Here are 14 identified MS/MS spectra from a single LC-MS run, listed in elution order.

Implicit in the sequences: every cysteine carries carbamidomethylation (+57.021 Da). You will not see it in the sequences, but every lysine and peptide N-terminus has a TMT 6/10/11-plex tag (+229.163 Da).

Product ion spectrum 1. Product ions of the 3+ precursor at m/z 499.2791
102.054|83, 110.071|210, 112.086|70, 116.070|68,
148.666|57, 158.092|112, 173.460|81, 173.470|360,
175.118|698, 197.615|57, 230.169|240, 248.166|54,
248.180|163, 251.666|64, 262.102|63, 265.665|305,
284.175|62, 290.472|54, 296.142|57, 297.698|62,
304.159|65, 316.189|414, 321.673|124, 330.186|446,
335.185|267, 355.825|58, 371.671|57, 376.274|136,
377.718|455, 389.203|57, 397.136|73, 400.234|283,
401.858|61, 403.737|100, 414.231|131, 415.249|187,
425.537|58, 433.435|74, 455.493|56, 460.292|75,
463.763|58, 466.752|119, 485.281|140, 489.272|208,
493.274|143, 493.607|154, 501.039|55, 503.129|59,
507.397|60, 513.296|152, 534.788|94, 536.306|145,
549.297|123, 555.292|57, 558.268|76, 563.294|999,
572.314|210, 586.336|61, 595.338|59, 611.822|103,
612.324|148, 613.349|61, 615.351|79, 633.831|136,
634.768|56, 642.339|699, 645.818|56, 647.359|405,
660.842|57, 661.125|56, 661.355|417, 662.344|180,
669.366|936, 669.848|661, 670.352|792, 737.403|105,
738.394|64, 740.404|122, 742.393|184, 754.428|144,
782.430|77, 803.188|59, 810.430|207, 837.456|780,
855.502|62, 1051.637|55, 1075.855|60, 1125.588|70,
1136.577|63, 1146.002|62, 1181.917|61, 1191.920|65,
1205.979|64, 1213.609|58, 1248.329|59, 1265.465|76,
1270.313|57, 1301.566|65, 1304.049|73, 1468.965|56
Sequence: SGREPAPSGGPVR [90%]
Bond coverage: 10 of 12 | Protein's organism: Chaetomium thermophilum | Observed mass: 1494.815 Da
Identified fragments:
mz,ion
563.294,b_10^2+
669.366,y_7
837.456,y_9
642.339,b_4-NH3
175.118,y_1
330.186,b_4^2+
661.355,b_12^2+
265.665,b_3^2+
335.185,y_7^2+
230.169,intact tag
572.314,y_6
810.430,b_6-NH3
493.607,parent-H2O^3+ 13C
513.296,b_3-NH3
612.324,b_11^2+ 13C
493.274,parent-H2O^3+
485.281,y_5
414.231,b_6^2+
321.673,b_4-NH3^2+
740.404,y_8
158.092,y_1-NH3
611.822,b_11^2+
534.788,b_9^2+
102.054,immonium E
1125.588,b_10
112.086,immonium R-NH3
555.292,y_6-NH3

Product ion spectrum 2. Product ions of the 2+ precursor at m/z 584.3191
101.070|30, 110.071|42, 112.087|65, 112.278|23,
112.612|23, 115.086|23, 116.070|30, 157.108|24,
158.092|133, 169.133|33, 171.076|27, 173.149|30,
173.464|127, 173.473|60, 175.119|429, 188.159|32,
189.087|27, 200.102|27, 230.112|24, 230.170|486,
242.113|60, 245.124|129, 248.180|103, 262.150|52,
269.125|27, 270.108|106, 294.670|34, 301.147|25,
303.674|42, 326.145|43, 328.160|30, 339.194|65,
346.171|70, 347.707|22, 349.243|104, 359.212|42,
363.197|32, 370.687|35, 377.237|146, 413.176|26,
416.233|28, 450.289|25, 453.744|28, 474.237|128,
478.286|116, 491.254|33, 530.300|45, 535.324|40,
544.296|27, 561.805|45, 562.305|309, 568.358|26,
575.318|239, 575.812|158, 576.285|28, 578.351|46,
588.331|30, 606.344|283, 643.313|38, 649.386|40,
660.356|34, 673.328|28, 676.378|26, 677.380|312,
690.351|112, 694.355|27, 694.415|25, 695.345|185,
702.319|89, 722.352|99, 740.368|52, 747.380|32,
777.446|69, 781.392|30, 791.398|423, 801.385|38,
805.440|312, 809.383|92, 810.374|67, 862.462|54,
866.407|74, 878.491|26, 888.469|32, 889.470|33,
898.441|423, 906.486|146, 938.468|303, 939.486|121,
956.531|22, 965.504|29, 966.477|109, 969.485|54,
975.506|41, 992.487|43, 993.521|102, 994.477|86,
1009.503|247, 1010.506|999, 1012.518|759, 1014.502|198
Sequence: FTQAQTSR [99%]
Bond coverage: 7 of 7 | Protein's organism: Chaetomium thermophilum | Observed mass: 1166.624 Da
Identified fragments:
mz,ion
230.170,intact tag
175.119,y_1
791.398,y_7
677.380,b_4
805.440,b_5
606.344,b_3
575.318,parent-H2O^2+
906.486,b_6
377.237,b_1
158.092,y_1-NH3
245.124,y_2-NH3
478.286,b_2
690.351,y_6
349.243,a_1
993.521,b_7
346.171,y_3-NH3
777.446,a_5
112.087,immonium R-NH3
262.150,y_2
578.351,a_3
975.506,b_7-H2O
649.386,a_4
660.356,b_4-NH3
889.470,b_6-H2O 13C
491.254,y_4
363.197,y_3
888.469,b_6-H2O
588.331,b_3-H2O
101.070,immonium Q
328.160,QAQ internal
673.328,y_6-NH3
878.491,a_6
450.289,a_2
157.108,y_1-H2O

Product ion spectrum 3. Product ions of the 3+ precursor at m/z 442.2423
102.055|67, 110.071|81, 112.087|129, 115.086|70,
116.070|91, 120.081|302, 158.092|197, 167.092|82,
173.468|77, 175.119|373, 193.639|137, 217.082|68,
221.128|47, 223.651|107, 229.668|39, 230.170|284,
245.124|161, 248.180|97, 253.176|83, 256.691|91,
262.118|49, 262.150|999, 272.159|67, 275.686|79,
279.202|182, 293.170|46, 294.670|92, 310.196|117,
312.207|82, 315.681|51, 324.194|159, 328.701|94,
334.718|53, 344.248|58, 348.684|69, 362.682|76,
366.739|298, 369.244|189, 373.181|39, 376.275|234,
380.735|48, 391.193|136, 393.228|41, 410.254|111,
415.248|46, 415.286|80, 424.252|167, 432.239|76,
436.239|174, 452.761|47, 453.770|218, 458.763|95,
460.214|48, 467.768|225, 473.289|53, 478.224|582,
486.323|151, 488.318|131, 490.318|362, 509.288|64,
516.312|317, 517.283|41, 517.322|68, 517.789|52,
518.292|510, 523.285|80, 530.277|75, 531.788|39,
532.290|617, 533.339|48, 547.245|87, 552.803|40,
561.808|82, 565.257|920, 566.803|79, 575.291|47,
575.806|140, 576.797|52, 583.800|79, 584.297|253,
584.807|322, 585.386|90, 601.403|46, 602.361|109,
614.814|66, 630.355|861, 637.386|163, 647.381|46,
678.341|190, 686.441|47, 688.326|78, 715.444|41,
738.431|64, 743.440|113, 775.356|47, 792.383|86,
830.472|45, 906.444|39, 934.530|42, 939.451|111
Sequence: RFNLSSESR [99%]
Bond coverage: 8 of 8 | Protein's organism: Chaetomium thermophilum | Observed mass: 1323.705 Da
Identified fragments:
mz,ion
262.150,y_2
565.257,y_5
630.355,b_3-NH3
532.290,b_7^2+
478.224,y_4
175.119,y_1
516.312,b_2-NH3
120.081,immonium F
230.170,intact tag
467.768,b_6^2+
158.092,y_1-NH3
678.341,y_6
436.239,parent-H2O^3+
424.252,b_5^2+
245.124,y_2-NH3
324.194,b_3^2+
575.806,b_8^2+
193.639,b_1^2+
391.193,y_3
112.087,immonium R-NH3
743.440,b_4-NH3
939.451,y_8
458.763,b_6-H2O^2+
547.245,y_5-H2O
792.383,y_7
523.285,b_7-H2O^2+
566.803,b_8-H2O^2+
217.082,SE internal
102.055,immonium E
315.681,b_3-NH3^2+
262.118,FN internal
533.339,b_2
380.735,b_4^2+
460.214,y_4-H2O
775.356,y_7-NH3
415.248,b_5-H2O^2+
647.381,b_3
830.472,b_5-NH3
934.530,b_6
373.181,y_3-H2O

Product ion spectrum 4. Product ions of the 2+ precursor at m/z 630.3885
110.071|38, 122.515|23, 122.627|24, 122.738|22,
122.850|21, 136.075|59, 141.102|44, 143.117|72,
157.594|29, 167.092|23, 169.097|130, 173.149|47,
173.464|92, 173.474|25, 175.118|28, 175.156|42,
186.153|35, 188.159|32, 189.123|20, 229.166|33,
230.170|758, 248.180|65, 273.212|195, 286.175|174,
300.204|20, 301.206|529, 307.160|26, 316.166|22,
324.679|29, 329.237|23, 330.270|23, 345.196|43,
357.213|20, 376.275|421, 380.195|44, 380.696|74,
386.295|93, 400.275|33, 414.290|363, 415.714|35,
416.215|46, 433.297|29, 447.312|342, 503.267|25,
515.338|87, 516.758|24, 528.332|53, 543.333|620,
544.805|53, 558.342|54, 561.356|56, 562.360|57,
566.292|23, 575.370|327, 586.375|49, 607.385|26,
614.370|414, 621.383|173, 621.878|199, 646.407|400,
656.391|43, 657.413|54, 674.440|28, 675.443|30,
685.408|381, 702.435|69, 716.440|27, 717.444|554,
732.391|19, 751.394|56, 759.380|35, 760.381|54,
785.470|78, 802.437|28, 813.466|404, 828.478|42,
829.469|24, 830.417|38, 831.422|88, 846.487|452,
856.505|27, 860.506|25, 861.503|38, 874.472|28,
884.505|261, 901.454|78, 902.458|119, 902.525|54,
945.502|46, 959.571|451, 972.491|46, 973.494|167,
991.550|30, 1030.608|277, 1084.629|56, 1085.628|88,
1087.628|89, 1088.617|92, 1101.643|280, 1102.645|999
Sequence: ALEAAQAK [99%]
Bond coverage: 7 of 7 | Protein's organism: Chaetomium thermophilum | Observed mass: 1258.762 Da
Identified fragments:
mz,ion
230.170,intact tag
543.333,b_3
717.444,y_5
301.206,b_1
846.487,y_6
959.571,y_7
376.275,y_1
614.370,b_4
813.466,b_6
646.407,y_4
685.408,b_5
414.290,b_2
447.312,y_2
575.370,y_3
884.505,b_7
621.878,parent-NH3^2+
273.212,a_1
621.383,parent-H2O^2+
386.295,a_2
515.338,a_3
785.470,a_6
657.413,a_5
558.342,y_3-NH3
586.375,a_4
828.478,y_6-H2O
856.505,a_7

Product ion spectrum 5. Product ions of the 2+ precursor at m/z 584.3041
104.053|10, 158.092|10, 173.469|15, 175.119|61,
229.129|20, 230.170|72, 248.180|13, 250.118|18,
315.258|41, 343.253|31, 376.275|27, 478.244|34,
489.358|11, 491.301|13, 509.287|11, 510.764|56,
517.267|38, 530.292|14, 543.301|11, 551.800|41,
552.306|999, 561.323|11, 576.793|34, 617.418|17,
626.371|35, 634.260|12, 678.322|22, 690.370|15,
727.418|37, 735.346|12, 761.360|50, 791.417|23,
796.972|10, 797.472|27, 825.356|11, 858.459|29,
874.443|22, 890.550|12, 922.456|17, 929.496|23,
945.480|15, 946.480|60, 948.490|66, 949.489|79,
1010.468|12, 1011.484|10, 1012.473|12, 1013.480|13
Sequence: LM(+15.99)AETMAR [90%]
Bond coverage: 7 of 7 | Protein's organism: Chaetomium thermophilum | Observed mass: 1166.594 Da
Identified fragments:
mz,ion
552.306,parent-CH4SO^2+
230.170,intact tag
175.119,y_1
761.360,y_7-CH4SO
315.258,a_1
727.418,b_5-CH4SO
626.371,b_4-CH4SO
478.244,y_4
343.253,b_1
858.459,b_6-CH4SO
929.496,b_7-CH4SO
791.417,b_5
678.322,y_6
229.129,y_2-NH3
922.456,b_6
690.370,b_4
561.323,b_3
825.356,y_7
158.092,y_1-NH3
104.053,immonium M

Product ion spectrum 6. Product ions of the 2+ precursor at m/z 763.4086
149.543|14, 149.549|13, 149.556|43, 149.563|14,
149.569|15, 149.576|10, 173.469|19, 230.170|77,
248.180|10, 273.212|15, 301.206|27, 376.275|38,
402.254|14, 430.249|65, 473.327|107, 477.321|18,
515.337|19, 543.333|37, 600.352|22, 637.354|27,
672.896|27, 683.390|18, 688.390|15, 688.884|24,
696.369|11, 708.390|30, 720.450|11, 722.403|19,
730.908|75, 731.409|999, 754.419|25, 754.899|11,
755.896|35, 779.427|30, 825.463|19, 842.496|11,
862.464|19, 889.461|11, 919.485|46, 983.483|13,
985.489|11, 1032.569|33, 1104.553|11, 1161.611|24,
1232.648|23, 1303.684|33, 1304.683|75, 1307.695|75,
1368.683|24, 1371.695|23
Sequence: AELGM(+15.99)AACTK [99%]
Bond coverage: 9 of 9 | Protein's organism: Chaetomium thermophilum | Observed mass: 1524.803 Da
Identified fragments:
mz,ion
731.409,parent-CH4SO^2+
230.170,intact tag
430.249,b_2
919.485,y_7-CH4SO
376.275,y_1
543.333,b_3
1032.569,y_8-CH4SO
708.390,y_4
779.427,y_5
637.354,y_3
301.206,b_1
1161.611,y_9-CH4SO
600.352,b_4
515.337,a_3
825.463,b_7-CH4SO
862.464,y_6-CH4SO
683.390,b_5-CH4SO
477.321,y_2
273.212,a_1
402.254,a_2
983.483,y_7
754.899,parent-NH3^2+
889.461,b_7
985.489,b_8-CH4SO

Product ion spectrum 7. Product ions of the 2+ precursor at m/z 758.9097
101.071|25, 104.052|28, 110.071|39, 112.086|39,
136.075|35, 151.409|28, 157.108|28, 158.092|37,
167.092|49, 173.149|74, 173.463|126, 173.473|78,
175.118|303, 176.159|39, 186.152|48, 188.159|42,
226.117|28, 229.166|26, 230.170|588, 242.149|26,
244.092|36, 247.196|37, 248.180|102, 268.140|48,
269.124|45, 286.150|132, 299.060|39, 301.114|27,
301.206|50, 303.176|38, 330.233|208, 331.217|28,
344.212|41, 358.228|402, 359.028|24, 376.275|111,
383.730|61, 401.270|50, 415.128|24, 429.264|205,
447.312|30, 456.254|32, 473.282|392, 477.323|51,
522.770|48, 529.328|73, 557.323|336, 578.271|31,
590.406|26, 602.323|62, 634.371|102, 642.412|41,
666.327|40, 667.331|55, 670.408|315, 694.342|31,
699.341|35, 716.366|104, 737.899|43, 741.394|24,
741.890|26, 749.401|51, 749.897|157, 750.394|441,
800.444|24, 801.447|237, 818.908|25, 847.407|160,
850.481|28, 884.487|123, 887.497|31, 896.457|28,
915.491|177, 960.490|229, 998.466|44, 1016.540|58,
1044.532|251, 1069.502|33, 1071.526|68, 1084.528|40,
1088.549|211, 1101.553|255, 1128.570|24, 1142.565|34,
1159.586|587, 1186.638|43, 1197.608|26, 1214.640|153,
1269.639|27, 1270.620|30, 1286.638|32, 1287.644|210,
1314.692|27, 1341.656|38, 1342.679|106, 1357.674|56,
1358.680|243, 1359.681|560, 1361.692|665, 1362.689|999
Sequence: QAQLMNEGLQR [99%]
Bond coverage: 10 of 10 | Protein's organism: Chaetomium thermophilum | Observed mass: 1515.805 Da
Identified fragments:
mz,ion
230.170,intact tag
1159.586,y_10
750.394,parent-NH3^2+
358.228,b_1
473.282,y_4
557.323,b_3
670.408,b_4
175.118,y_1
1101.553,b_8
1044.532,b_7
801.447,b_5
960.490,y_8
1088.549,y_9
330.233,a_1
429.264,b_2
915.491,b_6
847.407,y_7
749.897,parent-H2O^2+
1214.640,b_9
286.150,y_2-NH3
716.366,y_6
529.328,a_3
1071.526,y_9-NH3
602.323,y_5
1016.540,a_7
401.270,a_2
1186.638,a_9
642.412,a_4
1084.528,b_8-NH3
112.086,immonium R-NH3
303.176,y_2
158.092,y_1-NH3
244.092,NE internal
699.341,y_6-NH3
1142.565,y_10-NH3
456.254,y_4-NH3
887.497,a_6
104.052,immonium M
157.108,y_1-H2O
301.114,NEG internal
242.149,QL internal
1197.608,b_9-NH3
101.071,immonium Q

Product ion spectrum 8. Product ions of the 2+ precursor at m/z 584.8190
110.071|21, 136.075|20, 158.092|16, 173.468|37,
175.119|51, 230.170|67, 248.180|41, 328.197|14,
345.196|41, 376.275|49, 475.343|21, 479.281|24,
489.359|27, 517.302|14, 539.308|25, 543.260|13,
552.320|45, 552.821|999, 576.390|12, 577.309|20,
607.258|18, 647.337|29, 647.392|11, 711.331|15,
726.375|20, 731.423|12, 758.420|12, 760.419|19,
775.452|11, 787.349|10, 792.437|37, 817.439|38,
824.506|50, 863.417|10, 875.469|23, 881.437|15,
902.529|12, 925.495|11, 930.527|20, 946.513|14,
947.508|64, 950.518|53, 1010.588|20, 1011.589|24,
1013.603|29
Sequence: M(+15.99)GYNIGLR [90%]
Bond coverage: 4 of 7 | Protein's organism: Chaetomium thermophilum | Observed mass: 1167.623 Da
Identified fragments:
mz,ion
552.821,parent-CH4SO^2+
230.170,intact tag
175.119,y_1
817.439,b_6-CH4SO
792.437,y_7
647.337,b_4-CH4SO
930.527,b_7-CH4SO
136.075,immonium Y
760.419,b_5-CH4SO
158.092,y_1-NH3
711.331,b_4
881.437,b_6
328.197,y_3-NH3
863.417,b_6-H2O

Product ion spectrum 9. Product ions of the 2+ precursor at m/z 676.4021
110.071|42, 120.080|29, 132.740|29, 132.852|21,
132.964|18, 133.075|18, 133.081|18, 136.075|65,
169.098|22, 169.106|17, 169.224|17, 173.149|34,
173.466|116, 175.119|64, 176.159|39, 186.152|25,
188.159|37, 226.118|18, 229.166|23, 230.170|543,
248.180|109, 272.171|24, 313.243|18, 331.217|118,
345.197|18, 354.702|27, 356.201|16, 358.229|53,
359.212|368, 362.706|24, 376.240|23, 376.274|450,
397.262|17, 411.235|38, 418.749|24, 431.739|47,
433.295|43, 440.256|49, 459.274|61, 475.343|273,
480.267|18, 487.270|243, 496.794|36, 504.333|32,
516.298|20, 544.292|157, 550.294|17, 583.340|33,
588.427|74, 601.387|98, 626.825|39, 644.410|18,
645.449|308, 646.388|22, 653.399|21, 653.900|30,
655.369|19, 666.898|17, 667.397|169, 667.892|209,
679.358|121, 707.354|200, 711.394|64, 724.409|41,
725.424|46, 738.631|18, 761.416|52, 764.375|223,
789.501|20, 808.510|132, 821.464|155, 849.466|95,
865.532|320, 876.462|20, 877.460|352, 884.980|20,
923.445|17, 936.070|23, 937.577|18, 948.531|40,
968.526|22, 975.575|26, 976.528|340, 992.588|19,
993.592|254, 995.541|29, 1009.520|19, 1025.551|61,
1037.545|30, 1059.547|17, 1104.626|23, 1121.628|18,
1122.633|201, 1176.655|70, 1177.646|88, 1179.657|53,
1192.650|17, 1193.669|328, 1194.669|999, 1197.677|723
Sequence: EQGYGIVK [99%]
Bond coverage: 7 of 7 | Protein's organism: Chaetomium thermophilum | Observed mass: 1350.790 Da
Identified fragments:
mz,ion
230.170,intact tag
376.274,y_1
359.212,b_1
877.460,b_6
976.528,b_7
865.532,y_6
645.449,y_4
475.343,y_2
993.592,y_7
487.270,b_2
764.375,b_5
667.892,parent-NH3^2+
707.354,b_4
667.397,parent-H2O^2+
544.292,b_3
808.510,y_5
679.358,a_4
331.217,a_1
849.466,a_6
588.427,y_3
136.075,immonium Y
459.274,a_2
948.531,a_7
516.298,a_3

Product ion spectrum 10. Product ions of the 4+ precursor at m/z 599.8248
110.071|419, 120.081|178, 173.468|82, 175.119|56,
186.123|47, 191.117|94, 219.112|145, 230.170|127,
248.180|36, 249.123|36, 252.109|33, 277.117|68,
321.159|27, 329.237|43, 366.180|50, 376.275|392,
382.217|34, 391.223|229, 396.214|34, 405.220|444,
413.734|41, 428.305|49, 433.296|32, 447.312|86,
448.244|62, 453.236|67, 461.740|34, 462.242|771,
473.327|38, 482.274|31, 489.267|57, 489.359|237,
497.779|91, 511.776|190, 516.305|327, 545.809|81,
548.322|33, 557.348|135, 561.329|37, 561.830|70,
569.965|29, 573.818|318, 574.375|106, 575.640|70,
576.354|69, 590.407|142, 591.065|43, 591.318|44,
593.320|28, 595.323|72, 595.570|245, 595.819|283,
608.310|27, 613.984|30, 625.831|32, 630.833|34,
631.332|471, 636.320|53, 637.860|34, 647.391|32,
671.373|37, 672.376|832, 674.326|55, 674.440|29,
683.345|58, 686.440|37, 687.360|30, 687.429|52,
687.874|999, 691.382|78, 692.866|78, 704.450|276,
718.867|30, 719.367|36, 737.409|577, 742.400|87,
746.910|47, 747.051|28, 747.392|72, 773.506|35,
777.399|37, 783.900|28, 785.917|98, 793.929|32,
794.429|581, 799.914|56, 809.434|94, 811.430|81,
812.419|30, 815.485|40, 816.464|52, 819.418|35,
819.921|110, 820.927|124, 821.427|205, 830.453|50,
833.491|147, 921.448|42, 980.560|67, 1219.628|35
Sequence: VVEDHNVIDDAIRDEAK [99%]
Bond coverage: 15 of 16 | Protein's organism: Chaetomium thermophilum | Observed mass: 2395.270 Da
Identified fragments:
mz,ion
687.874,y_10^2+
672.376,b_4
462.242,b_6^2+
794.429,y_12^2+
737.409,y_11^2+
631.332,y_9^2+
405.220,b_5^2+
110.071,immonium H
376.275,y_1
516.305,y_7^2+
573.818,y_8^2+
595.819,parent-NH3^4+ 13C
595.570,parent-NH3^4+
511.776,b_7^2+
557.348,b_3
230.170,intact tag
785.917,y_12-NH3^2+
809.434,b_5
447.312,y_2
691.382,y_4
595.323,parent-H2O^4+
575.640,y_13^3+
576.354,y_3
453.236,b_6-H2O^2+
683.345,b_10^2+
830.453,y_5-NH3
428.305,b_2
329.237,b_1
719.367,b_11^2+ 13C
396.214,b_5-H2O^2+
252.109,HN internal
625.831,b_9^2+
718.867,b_11^2+
613.984,y_14^3+

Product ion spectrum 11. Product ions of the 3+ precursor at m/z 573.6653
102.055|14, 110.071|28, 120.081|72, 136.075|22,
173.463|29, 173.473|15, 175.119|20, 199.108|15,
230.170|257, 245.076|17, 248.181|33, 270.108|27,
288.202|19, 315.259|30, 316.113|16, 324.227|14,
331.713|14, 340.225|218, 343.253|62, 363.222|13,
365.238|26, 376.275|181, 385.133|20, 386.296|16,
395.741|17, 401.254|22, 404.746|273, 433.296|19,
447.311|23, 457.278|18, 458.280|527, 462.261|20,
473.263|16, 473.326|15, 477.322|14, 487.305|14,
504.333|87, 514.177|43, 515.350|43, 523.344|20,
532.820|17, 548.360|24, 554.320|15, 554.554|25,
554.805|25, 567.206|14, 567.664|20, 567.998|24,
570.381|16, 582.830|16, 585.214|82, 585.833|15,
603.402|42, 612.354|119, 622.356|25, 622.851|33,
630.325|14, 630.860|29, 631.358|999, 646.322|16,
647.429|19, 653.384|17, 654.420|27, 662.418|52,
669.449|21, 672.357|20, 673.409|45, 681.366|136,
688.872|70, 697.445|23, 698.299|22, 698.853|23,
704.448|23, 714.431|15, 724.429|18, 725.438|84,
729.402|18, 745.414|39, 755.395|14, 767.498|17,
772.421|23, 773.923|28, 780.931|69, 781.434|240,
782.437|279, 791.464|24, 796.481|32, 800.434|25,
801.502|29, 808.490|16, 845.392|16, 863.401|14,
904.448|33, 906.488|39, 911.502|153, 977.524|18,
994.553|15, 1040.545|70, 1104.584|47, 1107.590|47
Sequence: LDPGLADEFRK [99%]
Bond coverage: 9 of 10 | Protein's organism: Chaetomium thermophilum | Observed mass: 1717.974 Da
Identified fragments:
mz,ion
631.358,y_9^2+
458.280,b_2
404.746,y_4^2+
230.170,intact tag
340.225,y_3^2+
376.275,y_1
911.502,b_7
612.354,b_4
725.438,b_5
120.081,immonium F
1040.545,b_8
688.872,y_10^2+
343.253,b_1
662.418,y_3-NH3
515.350,y_2-NH3
906.488,y_5-NH3
796.481,b_6
315.259,a_1
270.108,DPG internal
622.356,y_9-H2O^2+
791.464,y_4-NH3
567.998,parent-H2O^3+ 13C
697.445,a_5
462.261,y_5^2+
567.664,parent-H2O^3+
672.357,b_10^2+
977.524,y_6-NH3
245.076,DE internal
395.741,y_4-H2O^2+
316.113,ADE internal
582.830,y_8^2+
808.490,y_4
554.320,y_7^2+
994.553,y_6
102.055,immonium E
331.713,y_3-NH3^2+

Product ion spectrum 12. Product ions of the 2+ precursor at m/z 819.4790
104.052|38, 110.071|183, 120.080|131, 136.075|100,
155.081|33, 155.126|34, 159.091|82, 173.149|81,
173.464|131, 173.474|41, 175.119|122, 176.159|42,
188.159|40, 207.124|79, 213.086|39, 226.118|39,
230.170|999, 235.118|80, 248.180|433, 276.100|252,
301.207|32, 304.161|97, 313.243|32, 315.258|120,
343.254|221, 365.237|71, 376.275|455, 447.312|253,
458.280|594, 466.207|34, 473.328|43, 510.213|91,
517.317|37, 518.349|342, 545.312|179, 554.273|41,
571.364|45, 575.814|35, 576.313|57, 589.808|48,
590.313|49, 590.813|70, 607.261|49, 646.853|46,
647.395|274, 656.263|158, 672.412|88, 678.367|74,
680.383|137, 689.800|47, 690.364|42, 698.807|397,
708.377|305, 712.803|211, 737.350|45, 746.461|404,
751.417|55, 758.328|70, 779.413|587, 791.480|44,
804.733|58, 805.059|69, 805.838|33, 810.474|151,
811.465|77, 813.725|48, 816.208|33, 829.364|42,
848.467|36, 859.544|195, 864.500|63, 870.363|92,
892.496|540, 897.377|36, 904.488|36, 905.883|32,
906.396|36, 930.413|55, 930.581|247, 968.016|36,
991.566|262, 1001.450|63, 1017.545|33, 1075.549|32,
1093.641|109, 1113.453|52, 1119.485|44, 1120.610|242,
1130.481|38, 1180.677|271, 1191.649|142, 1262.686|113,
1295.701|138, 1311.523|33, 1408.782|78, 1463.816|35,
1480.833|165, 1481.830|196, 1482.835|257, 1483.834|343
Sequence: LDSYAIVEAAK [99%]
Bond coverage: 10 of 10 | Protein's organism: Chaetomium thermophilum | Observed mass: 1636.943 Da
Identified fragments:
mz,ion
230.170,intact tag
458.280,b_2
779.413,b_5
892.496,b_6
376.275,y_1
746.461,y_5
518.349,y_3
708.377,b_4
647.395,y_4
1180.677,y_9
991.566,b_7
447.312,y_2
930.581,y_7
1120.610,b_8
343.254,b_1
859.544,y_6
545.312,b_3
810.474,parent-H2O^2+
1191.649,b_9
1295.701,y_10
680.383,a_4
315.258,a_1
1262.686,b_10
1093.641,y_8
136.075,immonium Y
864.500,a_6
751.417,a_5
690.364,b_4-H2O
517.317,a_3

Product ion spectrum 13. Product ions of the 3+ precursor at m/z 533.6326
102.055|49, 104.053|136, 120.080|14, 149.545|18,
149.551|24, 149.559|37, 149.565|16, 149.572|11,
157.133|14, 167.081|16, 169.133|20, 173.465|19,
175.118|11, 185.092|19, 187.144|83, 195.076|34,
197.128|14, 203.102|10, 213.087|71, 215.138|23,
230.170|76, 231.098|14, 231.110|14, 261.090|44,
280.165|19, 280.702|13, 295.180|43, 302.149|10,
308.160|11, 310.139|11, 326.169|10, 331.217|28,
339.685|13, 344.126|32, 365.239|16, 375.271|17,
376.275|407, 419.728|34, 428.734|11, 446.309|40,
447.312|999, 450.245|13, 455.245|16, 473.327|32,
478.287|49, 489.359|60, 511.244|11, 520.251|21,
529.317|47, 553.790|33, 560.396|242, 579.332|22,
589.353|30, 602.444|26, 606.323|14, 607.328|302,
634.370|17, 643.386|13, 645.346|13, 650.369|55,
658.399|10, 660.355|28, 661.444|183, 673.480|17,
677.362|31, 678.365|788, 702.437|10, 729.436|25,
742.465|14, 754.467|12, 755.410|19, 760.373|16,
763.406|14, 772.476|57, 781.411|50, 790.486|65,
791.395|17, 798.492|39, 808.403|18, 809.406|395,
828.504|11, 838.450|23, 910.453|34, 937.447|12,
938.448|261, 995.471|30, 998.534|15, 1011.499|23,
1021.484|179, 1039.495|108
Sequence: TFEAMETLAK [99%]
Bond coverage: 9 of 9 | Protein's organism: Chaetomium thermophilum | Observed mass: 1597.876 Da
Identified fragments:
mz,ion
447.312,y_2
678.365,b_4
376.275,y_1
809.406,b_5
607.328,b_3
938.448,b_6
560.396,y_3
661.444,y_4
1021.484,b_7-H2O
104.053,immonium M
1039.495,b_7
187.144,TL-CO internal
230.170,intact tag
213.087,ET-H2O internal
790.486,y_5
772.476,y_5-H2O
650.369,a_4
781.411,a_5
478.287,b_2
102.055,immonium E
261.090,ME internal
910.453,a_6
331.217,b_1
660.355,b_4-H2O
215.138,TL internal
1011.499,a_7
579.332,a_3
791.395,b_5-H2O
120.080,immonium F
197.128,TL-H2O internal
231.098,ET internal
280.702,y_3^2+
203.102,ET-CO internal

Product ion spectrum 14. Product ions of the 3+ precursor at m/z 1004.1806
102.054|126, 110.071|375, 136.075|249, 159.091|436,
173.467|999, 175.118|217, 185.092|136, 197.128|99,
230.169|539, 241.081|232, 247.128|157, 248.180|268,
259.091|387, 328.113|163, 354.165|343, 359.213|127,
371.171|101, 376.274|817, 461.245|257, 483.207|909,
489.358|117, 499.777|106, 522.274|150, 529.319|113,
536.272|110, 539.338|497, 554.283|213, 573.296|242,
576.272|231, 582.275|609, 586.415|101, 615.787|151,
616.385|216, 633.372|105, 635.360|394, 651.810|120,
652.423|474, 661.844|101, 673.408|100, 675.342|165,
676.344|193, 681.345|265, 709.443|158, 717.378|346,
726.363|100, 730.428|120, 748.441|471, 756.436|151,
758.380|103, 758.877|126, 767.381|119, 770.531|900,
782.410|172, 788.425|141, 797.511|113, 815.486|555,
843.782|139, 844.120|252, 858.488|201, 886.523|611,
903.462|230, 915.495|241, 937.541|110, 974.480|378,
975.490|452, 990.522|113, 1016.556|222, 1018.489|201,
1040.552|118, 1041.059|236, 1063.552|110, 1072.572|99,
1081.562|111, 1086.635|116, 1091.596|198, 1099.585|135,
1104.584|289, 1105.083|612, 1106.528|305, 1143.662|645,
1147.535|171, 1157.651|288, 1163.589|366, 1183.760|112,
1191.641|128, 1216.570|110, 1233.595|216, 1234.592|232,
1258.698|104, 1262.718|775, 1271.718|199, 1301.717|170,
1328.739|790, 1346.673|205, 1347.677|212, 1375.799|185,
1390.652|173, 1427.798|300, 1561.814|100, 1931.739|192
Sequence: TTIAGGQGTM(+15.99)WTTLLQMGELVDTANR [90%]
Bond coverage: 14 of 25 | Protein's organism: Chaetomium thermophilum | Observed mass: 3009.520 Da
Identified fragments:
mz,ion
230.169,intact tag
975.490,y_9 13C
159.091,immonium W
974.480,y_9
1163.589,b_10
461.245,y_4
1234.592,y_11 13C
576.272,y_5
1016.556,b_9
175.118,y_1
616.385,b_4
1233.595,y_11
1347.677,y_12 13C
1346.673,y_12
858.488,b_7
675.342,y_6
788.425,y_7
1099.585,b_10-CH4SO
102.054,immonium E
730.428,b_6
1216.570,y_11-NH3
673.408,b_5

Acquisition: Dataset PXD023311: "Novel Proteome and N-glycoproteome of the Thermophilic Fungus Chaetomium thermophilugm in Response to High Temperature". The sample was sourced from Thermochaetoides thermophila. Conditions of this sample: strain: CGMCC 3.17990; material: mycelium; medium: CCM medium; time: 3 days growth; temperature: 30, 50 and 55 °C mixed in one TMT set; fraction: 2. Protease for the digest: trypsin. MS/MS on Q Exactive Plus, fragmentation by HCD.